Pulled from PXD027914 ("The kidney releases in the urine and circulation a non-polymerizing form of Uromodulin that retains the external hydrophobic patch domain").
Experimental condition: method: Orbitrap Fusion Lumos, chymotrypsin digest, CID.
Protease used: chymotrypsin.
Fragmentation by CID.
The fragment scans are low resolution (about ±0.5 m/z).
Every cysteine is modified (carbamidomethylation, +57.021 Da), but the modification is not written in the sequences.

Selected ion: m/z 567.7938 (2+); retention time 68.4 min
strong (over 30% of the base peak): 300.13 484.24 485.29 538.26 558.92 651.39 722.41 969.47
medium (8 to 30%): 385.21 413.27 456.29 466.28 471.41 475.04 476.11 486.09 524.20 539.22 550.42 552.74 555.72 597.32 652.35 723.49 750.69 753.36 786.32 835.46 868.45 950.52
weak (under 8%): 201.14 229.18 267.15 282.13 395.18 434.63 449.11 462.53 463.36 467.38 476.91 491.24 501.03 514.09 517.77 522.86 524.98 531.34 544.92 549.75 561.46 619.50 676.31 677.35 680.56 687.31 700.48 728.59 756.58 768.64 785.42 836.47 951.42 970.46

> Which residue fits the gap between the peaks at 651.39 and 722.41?
gap=71.02; residue=alanine (A); residue mass=71.04

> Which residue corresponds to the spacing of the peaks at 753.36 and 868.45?
The difference is 115.09, which corresponds to aspartate (D), residue mass 115.03.

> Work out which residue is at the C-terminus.
It is phenylalanine (F).

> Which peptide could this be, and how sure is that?
SPDLAIRDTF - near certain

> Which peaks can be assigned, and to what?
ion	m/z
y2	267.15
b3-18	282.13
b3	300.13
a4	385.21
b4-18	395.18
b4	413.27
a5	456.29
b5-18	466.28
b5	484.24
b9^2+	485.29
y9^2+	524.20
y4	538.26
y4 isotope	539.22
p-18^2+	558.92
b6	597.32
y5	651.39
y5 isotope	652.35
y6	722.41
y6 isotope	723.49
b7	753.36
y7	835.46
y7 isotope	836.47
b8	868.45
y8	950.52
b9	969.47
b9 isotope	970.46

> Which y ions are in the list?
y2, y4, y5, y6, y7, y8 and y9.

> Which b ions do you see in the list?
b3, b4, b5, b6, b7, b8 and b9.

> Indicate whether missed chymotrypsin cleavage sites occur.
1 found, after L4.